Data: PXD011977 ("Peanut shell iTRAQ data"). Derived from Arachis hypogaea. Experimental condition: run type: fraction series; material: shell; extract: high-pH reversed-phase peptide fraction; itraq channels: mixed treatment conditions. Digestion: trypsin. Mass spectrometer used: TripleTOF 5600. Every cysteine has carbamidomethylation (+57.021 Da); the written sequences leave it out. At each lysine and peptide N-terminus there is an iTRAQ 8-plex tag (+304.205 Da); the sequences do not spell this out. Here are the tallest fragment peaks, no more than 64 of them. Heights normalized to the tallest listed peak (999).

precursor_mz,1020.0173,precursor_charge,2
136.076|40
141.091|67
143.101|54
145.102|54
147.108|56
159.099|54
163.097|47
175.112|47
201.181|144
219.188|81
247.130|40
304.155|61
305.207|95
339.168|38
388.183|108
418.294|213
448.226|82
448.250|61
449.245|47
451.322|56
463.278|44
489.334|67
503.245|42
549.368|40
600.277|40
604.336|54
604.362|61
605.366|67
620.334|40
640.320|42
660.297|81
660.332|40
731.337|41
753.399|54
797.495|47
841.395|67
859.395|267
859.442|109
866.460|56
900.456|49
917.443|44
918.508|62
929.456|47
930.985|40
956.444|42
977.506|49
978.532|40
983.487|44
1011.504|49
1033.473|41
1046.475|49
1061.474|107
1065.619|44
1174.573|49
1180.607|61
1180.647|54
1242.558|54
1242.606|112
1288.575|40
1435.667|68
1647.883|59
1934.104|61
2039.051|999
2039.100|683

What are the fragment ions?
418.29 -> b1+; 448.23 -> y4+; 489.33 -> b2+; 604.36 -> b3+; 660.30 -> y6+; 731.34 -> y7+; 841.40 -> y8-H2O+; 859.40 -> y8+; 866.46 -> b5+; 956.44 -> y9-NH3+; 1011.50 -> precursor-NH3++; 1180.61 -> b8+; 1288.58 -> y12+; 1435.67 -> y13+

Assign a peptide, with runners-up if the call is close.
IADFDLSNQAPDMAAR, probability 99%